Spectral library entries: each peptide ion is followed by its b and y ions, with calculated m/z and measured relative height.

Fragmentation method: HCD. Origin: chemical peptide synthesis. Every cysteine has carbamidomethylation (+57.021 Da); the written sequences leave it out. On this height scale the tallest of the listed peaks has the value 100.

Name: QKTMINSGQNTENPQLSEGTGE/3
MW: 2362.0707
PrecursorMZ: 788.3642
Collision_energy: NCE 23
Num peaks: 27
148.060 40 y1+
205.082 100 y2+
306.130 21 y3+
363.151 14 y4+
492.194 16 y5+
494.748 8 b9++
579.226 27 y6+
602.293 7 b11++
602.333 9 b5+
666.814 13 b12++
692.310 9 y7+
723.836 25 b13++
772.362 8 b14++
803.408 6 b7+
820.368 7 y8+
836.391 11 b15++
892.933 27 b16++
917.421 40 y9+
936.449 12 b17++
988.488 8 b9+
1000.971 9 b18++
1029.481 21 b19++
1031.464 10 y10+
1080.005 12 b20++
1108.516 10 b21++
1332.621 7 b12+
1446.664 12 b13+

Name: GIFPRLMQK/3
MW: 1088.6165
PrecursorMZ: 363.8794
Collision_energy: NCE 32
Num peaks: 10
147.113 86 y1+
171.113 34 b2+
275.171 10 y2+
338.202 2 y5++
386.729 100 y6++
406.212 5 y3+
460.263 53 y7++
519.296 7 y4+
675.397 13 y5+
772.450 55 y6+

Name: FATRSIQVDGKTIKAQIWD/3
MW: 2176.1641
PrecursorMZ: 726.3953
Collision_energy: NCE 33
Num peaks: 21
134.045 31 y1+
219.113 17 b2+
320.124 58 y2+
402.722 29 b7++
452.256 10 b8++
580.327 12 y10++
652.852 50 b12++
676.378 66 b6+
709.394 16 b13++
760.399 24 y6+
773.441 28 b14++
804.436 64 b7+
808.960 25 b15++
872.989 48 b16++
873.483 46 y7+
903.505 41 b8+
929.531 62 b17++
974.531 28 y8+
1018.532 100 b9+
1075.553 31 b10+
1159.647 12 y10+

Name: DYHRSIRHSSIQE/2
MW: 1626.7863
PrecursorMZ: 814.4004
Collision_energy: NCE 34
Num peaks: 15
148.060 2 y1+
276.119 5 y2+
416.156 5 b3+
464.741 4 b7++
572.258 4 b4+
606.826 5 y10++
620.302 3 b10++
675.355 9 y11++
676.845 5 b11++
700.326 7 y6+
740.874 11 b12++
756.887 100 y12++
856.427 3 y7+
928.475 4 b7+
1056.543 11 y9+

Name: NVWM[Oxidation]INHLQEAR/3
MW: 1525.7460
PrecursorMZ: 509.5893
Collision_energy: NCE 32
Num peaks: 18
175.119 20 y1+
214.119 35 b2+
246.156 58 y2+
308.674 2 y5++
375.199 13 y3+
377.204 19 y6++
400.198 6 b3+
434.225 22 y7++
490.767 27 y8++
503.257 47 y4+
564.285 66 y9++
616.341 42 y5+
657.325 100 y10++
706.859 3 y11++
753.400 39 y6+
867.443 48 y7+
980.527 46 y8+
1127.563 4 y9+

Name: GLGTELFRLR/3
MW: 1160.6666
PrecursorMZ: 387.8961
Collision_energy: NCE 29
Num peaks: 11
171.113 6 b2+
175.119 8 y1+
288.203 2 y2+
296.190 1 y4++
352.732 7 y5++
417.253 4 y6++
444.304 1 y3+
467.777 7 y7++
496.288 100 y8++
552.830 1 y9++
591.373 2 y4+

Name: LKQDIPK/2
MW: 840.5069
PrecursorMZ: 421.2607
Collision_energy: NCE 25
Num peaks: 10
147.113 28 y1+
242.186 22 b2+
244.166 59 y2+
357.250 18 y3+
364.719 44 y6++
472.277 7 y4+
485.272 25 b4+
598.356 18 b5+
600.335 100 y5+
728.430 19 y6+

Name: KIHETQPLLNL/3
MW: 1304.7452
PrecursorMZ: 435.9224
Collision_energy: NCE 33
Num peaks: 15
132.102 46 y1+
242.186 2 b2+
246.145 11 y2+
305.171 2 b5++
369.201 59 b6++
379.245 4 b3+
417.727 100 b7++
474.269 50 b8++
508.288 4 b4+
530.811 6 b9++
609.336 3 b5+
737.394 35 b6+
834.447 1 b7+
947.531 10 b8+
1060.615 1 b9+